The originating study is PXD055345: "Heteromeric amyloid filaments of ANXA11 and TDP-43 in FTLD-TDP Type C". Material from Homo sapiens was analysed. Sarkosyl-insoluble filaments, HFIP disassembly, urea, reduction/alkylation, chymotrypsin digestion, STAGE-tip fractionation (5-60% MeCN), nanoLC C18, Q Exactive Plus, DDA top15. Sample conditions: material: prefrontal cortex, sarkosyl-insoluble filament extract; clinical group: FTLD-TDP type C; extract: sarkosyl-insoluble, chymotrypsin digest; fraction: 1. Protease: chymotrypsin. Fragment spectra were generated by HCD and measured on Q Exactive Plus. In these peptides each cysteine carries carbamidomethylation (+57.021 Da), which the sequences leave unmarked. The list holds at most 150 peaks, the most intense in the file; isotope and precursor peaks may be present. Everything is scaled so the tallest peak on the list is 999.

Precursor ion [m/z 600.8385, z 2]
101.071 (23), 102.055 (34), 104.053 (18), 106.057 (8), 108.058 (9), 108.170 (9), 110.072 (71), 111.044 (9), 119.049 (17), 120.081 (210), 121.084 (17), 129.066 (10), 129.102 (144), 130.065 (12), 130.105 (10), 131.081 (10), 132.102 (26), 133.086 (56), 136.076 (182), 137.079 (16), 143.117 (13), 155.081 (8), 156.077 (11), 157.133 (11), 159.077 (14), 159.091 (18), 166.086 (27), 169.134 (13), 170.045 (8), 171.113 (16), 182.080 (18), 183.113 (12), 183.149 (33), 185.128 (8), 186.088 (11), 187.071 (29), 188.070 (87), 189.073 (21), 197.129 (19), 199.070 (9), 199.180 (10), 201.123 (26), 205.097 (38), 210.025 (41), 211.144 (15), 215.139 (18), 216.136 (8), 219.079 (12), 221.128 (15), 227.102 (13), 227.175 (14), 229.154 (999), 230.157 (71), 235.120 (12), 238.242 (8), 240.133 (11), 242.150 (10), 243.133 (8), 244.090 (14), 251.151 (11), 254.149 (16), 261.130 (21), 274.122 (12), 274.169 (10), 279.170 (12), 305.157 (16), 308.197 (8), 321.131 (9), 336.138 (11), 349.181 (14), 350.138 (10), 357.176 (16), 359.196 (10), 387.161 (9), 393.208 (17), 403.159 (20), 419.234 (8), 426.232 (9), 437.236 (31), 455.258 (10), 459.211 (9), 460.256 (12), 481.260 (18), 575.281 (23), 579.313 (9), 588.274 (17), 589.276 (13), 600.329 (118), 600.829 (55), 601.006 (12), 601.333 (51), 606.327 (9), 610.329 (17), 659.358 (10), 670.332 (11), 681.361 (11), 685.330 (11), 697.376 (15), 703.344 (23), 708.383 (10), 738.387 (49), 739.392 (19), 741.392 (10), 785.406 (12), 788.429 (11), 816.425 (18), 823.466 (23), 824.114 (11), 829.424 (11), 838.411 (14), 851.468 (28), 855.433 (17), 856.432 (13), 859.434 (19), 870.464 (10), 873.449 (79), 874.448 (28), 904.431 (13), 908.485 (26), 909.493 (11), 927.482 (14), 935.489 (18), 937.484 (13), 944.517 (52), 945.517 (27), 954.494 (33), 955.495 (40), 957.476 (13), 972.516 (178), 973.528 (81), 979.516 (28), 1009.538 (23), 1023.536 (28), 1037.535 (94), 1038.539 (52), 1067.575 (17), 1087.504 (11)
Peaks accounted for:
immonium Q	101.071
immonium M	104.053
y1	132.102
internal LG-CO	143.117
internal VP-CO	169.134
internal LG	171.113
internal VP	197.129
y2-H2O	211.144
b2	216.136
internal SM	219.079
y2	229.154
y2 M+1	230.157
internal QL	242.150
internal DQ	244.090
internal GVP	254.149
internal LDQ	357.176
b4	460.256
b5	575.281
b6-H2O	685.330
b6	703.344
a7	788.429
b7	816.425
b8-H2O	855.433
b8-H2O M+1	856.432
b8	873.449
b8 M+1	874.448
a9	944.517
a9 M+1	945.517
b9-NH3	955.495
b9	972.516
b9 M+1	973.528
Hits:
- KSMLDQLGVPL	0.99
Chemical formula: C53H93N13O16S | Backbone bonds with an ion: 8 of 10 | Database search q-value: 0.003 | Neutral mass: 1199.662 Da | Residues the ladder does not order: K1-S2, M3-L4